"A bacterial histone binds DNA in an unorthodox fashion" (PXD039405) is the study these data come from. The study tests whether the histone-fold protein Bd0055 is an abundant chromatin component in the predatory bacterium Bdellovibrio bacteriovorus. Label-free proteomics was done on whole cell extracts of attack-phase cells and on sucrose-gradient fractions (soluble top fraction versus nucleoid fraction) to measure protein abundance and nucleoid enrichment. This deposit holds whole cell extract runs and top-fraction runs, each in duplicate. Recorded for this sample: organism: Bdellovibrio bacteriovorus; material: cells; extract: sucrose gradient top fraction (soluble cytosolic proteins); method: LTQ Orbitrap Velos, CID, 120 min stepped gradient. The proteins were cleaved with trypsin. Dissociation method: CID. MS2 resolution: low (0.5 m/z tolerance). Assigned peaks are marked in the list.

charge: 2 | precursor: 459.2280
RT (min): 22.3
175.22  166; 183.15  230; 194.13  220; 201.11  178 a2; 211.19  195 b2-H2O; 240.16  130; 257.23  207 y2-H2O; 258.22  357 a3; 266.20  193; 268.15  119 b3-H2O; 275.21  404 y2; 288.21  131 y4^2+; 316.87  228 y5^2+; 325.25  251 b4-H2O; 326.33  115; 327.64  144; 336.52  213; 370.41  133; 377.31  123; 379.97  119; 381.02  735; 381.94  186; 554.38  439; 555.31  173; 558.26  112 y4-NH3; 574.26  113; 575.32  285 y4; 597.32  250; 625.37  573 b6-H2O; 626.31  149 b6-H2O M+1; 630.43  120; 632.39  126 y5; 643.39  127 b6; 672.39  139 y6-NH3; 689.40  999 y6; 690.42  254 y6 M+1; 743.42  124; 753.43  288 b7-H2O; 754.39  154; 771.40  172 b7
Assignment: EVGGYHQK 0.99
PTMs: none | Explained intensity: 56% | Backbone bonds with an ion: 5 of 7 | Protein: PilZ domain-containing protein (Bd0378, Q6MQT2) | Protein's organism: Bdellovibrio bacteriovorus | Measured neutral mass: 916.441 Da